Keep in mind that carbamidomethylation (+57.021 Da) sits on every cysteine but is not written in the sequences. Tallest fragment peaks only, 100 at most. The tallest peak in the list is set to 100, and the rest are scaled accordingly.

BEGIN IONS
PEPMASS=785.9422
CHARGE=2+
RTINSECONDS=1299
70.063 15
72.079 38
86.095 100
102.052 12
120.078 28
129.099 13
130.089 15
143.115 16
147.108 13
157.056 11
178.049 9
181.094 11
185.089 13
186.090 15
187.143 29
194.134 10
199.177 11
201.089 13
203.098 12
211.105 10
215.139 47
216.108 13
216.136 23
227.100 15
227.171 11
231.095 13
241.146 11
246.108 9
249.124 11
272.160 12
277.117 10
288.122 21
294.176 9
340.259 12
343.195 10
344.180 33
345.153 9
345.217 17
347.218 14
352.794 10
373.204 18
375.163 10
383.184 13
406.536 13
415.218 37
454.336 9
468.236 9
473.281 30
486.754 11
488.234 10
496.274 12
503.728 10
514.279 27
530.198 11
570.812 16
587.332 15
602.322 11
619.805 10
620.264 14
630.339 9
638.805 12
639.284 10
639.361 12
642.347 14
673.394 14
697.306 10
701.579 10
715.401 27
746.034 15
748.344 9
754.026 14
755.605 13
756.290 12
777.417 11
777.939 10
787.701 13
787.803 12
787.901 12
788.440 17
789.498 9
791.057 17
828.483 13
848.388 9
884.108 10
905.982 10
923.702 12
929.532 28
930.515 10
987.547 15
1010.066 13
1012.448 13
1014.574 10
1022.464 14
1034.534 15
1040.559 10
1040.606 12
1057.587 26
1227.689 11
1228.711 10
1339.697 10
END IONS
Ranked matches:
1. TLEAVQTLLEQGLR [0.99]
Modifications: none
Precursor error: -1.8 ppm
Bond coverage: 10 of 13
Observed mass: 1569.870 Da
Fragment annotation:
| m/z | ion |
|---|---|
| 72.079 | Imm-V |
| 86.095 | Imm-L/I |
| 187.143 | a2 |
| 215.139 | b2 |
| 343.195 | int(QTL) |
| 344.180 | b3 |
| 345.217 | y3 |
| 415.218 | b4 |
| 473.281 | y4 |
| 496.274 | b5-H2O |
| 514.279 | b5 |
| 602.322 | y5 |
| 642.347 | b6 |
| 715.401 | y6 |
| 777.417 | parent-NH3^2 |
| 828.483 | y7 |
| 929.532 | y8 |
| 1040.559 | y9-NH3 |
| 1057.587 | y9 |
| 1227.689 | y11 |
| 1339.697 | y12-NH3 |

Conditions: Sample from Sus scrofa domesticus. Sample conditions: strain: Large White x Landrace crossbred sows; time: day 6 after onset of estrus or insemination; method: Agilent 6550 Q-TOF, reversed-phase C18, positive ESI, auto MS/MS. Digestion: trypsin. How were the ions fragmented? By CID.